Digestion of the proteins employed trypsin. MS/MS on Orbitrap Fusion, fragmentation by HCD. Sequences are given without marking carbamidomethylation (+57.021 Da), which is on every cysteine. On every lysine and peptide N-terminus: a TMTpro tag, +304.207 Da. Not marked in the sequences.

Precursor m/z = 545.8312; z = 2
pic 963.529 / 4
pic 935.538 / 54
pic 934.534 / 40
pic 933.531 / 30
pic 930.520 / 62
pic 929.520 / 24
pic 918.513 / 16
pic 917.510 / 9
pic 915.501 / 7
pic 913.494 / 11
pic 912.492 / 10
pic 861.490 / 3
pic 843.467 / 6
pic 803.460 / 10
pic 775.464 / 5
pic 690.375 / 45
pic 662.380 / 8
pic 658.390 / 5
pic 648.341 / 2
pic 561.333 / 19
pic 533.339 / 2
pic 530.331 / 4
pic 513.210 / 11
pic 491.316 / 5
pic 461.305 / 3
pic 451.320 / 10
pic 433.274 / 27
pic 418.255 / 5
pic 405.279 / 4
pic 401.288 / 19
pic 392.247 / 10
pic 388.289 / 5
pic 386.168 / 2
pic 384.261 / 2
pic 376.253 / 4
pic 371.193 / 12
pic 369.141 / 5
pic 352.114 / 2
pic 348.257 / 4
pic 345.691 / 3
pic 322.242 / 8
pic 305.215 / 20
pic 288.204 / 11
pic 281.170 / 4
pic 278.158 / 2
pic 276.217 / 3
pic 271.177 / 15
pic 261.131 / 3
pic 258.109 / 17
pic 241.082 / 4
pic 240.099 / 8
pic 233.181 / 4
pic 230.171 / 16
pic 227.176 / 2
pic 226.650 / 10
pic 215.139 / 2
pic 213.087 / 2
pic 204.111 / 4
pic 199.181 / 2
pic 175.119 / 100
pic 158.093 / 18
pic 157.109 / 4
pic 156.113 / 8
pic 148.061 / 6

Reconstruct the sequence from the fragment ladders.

Precursor at m/z 545.8312 and 2+, hence neutral mass 1089.648 Da.

Stepping through the y ions from the C-terminus, beginning from water plus a proton (19.018):
y1 175.119: +156.101 = R
y2 288.204: +113.085 = L/I
y3 401.288: +113.084 = L/I
y4 530.331: +129.043 = E
y5 658.390: +128.059 = Q
MH+ exceeds the last y ion by 432.27, corresponding to a gap that could be Q, or A + G, after taking off the terminal +304.21

Here is the b series, read from the N-terminus and starting from a proton (1.007):
b(n) 433.274: +432.267 = a gap that could be Q, or A + G, after taking off the terminal +304.21
b(n) 561.333: +128.059 = Q
b(n) 690.375: +129.042 = E
b(n) 803.460: +113.085 = L/I
Between the last b ion and the whole peptide (MH+ - H2O): 269.18 = a gap that could be L/I + R

What the steps support is [432.267 Da]QELLR; they leave the rest open. Each L may be isoleucine.

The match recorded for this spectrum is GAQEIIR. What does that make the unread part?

Gap 432.267 -> (tmtpro)-GA (432.266)
Calculated mass 1089.647 Da; observed 1089.648 Da.

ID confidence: 95%
Peak annotations:
* 175.119 = y1
* 690.375 = b4
* 433.274 = b2
* 305.215 = cleaved tag
* 561.333 = b3
* 401.288 = y3
* 158.093 = y1-NH3
* 271.177 = y2-NH3
* 371.193 = int QEI
* 288.204 = y2
* 803.460 = b5
* 662.380 = a4
* 775.464 = a5
* 658.390 = y5
* 405.279 = a2
* 530.331 = y4
* 157.109 = y1-H2O
* 533.339 = a3
* 384.261 = y3-NH3